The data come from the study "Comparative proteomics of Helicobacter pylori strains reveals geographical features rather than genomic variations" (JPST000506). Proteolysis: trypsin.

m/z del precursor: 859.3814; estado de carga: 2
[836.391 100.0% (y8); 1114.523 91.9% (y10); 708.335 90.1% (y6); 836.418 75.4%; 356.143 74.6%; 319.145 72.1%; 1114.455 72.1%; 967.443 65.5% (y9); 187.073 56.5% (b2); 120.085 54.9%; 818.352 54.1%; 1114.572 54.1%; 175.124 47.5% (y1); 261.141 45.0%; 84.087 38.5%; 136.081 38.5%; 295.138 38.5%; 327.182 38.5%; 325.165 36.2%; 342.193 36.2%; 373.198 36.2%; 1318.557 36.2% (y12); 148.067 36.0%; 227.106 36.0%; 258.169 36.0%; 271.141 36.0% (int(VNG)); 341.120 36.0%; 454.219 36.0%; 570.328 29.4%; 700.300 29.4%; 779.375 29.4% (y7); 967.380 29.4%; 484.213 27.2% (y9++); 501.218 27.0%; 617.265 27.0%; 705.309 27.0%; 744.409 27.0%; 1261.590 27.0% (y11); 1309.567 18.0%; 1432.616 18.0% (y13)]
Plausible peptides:
1. GEVNGFFMGAGYQQGR, probability 99%
Mods: none; Elemental formula: C75H108N22O23S; Intensity explained: 35%; Cleavages seen: 10 of 15; Precursor neutral mass: 1716.748 Da